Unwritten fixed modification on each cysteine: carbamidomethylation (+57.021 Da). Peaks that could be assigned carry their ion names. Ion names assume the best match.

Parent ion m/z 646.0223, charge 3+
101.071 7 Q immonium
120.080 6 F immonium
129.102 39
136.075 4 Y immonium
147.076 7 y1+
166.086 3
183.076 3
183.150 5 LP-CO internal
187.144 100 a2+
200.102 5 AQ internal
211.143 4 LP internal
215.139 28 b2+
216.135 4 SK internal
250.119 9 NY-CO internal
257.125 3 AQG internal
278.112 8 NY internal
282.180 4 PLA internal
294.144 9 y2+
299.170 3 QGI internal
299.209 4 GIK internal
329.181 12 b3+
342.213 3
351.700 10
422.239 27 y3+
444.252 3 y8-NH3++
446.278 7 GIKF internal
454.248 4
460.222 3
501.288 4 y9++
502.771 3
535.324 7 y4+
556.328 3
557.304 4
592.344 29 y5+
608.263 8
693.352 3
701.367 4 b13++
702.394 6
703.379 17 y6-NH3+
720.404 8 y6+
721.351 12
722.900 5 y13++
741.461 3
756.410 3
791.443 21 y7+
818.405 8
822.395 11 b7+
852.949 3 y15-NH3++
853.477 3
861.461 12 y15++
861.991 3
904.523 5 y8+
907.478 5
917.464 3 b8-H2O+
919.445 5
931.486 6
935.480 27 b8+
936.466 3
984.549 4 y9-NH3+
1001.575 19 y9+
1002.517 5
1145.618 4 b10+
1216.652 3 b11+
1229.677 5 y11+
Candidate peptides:
1) TINYSKDLPLAQGIKFQ | 0.99
Modifications: none
Elemental formula: C89H142N22O26
Share of listed intensity explained: 75%
Protein match: Alpha-aminoadipic semialdehyde dehydrogenase (ALDH7A1, P49419)
Protein positions: 523-539
Species: Homo sapiens
Residues whose order the peaks leave open: T1-I2, S5-K6

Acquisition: The sample material stems from Homo sapiens. Precursor fragmentation: HCD.